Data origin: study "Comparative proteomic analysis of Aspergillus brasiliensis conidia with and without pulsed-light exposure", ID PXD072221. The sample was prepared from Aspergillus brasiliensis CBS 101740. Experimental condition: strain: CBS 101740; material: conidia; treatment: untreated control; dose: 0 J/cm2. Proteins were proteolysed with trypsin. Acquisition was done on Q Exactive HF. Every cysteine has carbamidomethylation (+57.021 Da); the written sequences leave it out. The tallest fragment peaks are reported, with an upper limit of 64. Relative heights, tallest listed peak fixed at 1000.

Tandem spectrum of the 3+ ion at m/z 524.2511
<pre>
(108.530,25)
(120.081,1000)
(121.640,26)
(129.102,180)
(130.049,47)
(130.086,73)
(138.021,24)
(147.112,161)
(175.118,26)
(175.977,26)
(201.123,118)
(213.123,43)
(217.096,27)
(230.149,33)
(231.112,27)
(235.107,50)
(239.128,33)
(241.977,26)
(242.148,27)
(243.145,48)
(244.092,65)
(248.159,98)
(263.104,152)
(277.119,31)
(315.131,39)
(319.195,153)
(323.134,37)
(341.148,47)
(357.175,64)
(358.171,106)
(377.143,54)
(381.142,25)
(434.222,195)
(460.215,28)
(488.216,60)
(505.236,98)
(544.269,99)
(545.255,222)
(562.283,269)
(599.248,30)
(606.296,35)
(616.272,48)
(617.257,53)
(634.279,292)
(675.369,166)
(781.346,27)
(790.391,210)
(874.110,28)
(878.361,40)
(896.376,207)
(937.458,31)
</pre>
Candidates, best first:
#1 KNDFEFDIQDATK | 99%
Modified residues: none
Chemical formula: C69H103N17O25
Theoretical neutral mass: 1569.7311 Da
Explained intensity: 87%
Source protein: Catalase (ASPBRDRAFT_35995, A0A1L9UYS1)
Neutral mass: 1569.731 Da
Stretches of unproven order: K1-N2
Assigned peaks:
120.081,imm. F
129.102,y1-H2O
130.086,y1-NH3
147.112,y1
230.149,y2-H2O
235.107,internal-DF-CO
242.148,internal-IQ
243.145,b2
244.092,internal-QD
248.159,y2
263.104,internal-DF
277.119,internal-FE
315.131,internal-QDA
319.195,y3
341.148,b3-NH3
357.175,internal-DIQ
358.171,b3
377.143,internal-NDF
434.222,y4
488.216,b4-NH3
505.236,b4
544.269,y5-H2O
545.255,y5-NH3
562.283,y5
616.272,b5-H2O
617.257,b5-NH3
634.279,b5
675.369,y6
781.346,b6
790.391,y7
878.361,b7-H2O
896.376,b7
937.458,y8